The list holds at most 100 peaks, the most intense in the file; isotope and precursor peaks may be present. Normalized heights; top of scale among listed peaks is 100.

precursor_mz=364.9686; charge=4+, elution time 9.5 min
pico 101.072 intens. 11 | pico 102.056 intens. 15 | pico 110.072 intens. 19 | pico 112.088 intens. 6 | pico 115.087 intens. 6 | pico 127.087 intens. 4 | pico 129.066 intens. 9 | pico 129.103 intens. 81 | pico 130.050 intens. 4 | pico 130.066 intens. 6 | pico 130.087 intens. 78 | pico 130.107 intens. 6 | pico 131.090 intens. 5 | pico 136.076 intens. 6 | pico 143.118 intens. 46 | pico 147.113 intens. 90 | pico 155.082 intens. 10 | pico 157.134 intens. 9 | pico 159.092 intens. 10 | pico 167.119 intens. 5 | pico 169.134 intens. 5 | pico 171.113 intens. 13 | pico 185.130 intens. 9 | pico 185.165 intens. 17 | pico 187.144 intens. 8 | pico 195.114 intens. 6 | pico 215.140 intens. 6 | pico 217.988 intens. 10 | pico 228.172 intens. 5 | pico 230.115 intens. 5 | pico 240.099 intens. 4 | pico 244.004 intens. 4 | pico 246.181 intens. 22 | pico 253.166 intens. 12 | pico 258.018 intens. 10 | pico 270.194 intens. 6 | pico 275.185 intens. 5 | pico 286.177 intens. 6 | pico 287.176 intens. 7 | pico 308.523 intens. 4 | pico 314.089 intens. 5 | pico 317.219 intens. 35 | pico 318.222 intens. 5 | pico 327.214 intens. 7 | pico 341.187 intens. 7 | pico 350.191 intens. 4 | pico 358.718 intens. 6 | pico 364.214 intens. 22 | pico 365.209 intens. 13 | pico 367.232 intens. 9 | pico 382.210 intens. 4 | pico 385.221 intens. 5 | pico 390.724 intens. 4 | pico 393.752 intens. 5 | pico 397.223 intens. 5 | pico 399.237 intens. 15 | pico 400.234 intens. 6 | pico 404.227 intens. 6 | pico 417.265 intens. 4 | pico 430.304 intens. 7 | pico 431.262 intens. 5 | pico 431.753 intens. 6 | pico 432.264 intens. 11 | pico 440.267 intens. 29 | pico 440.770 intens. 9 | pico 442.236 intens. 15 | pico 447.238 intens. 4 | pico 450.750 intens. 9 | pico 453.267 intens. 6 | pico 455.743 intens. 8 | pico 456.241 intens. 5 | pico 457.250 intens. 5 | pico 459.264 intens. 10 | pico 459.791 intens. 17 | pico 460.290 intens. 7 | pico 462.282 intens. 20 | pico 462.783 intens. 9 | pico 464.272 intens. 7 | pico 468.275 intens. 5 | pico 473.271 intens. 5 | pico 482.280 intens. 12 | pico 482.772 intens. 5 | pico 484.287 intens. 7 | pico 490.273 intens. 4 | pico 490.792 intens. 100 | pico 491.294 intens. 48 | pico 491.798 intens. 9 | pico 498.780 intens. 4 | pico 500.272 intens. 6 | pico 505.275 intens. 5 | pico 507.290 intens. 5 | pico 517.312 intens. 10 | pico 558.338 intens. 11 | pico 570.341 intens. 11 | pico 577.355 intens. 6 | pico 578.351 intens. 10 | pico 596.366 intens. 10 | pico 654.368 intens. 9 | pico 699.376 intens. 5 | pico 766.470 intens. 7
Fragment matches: 147.113 is y1 +K | 246.181 is y2 +V | 317.219 is y3 +A | 430.304 is y4 +I | 453.267 is y12³⁺ | 484.287 is b4 | 129.103 is y1-H2O | 130.087 is y1-NH3 | 228.172 is y2-H2O | 390.724 is b7-H2O²⁺ | 505.275 is b9-H2O²⁺ | 185.165 is a2 | 286.177 is TIA internal | 385.221 is LRD internal | 457.250 is RDGK internal | 101.072 is imm. Q | 102.056 is imm. E | 112.088 is imm. R-NH3 | 131.090 is y1-NH3 13C | 318.222 is y3 13C
First choice: VLRDGKEQTIAVK
How sure: high
Elemental formula: C63H113N19O20
Cleavages seen: 6 of 12
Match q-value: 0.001
Precursor neutral mass: 1455.845 Da
Residues the ladder does not order: L2-D4, G5-T9

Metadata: Sample organism: Nitrospira moscoviensis. Sample conditions: strain: M-1; genome: NZ_CP011801.1; material: cells; medium: NOB mineral salts medium with nitrite; setting: membrane bioreactor, steady state; extract: membrane protein fraction (DDM solubilised). The peptides result from digestion with trypsin. These spectra were measured on Q Exactive.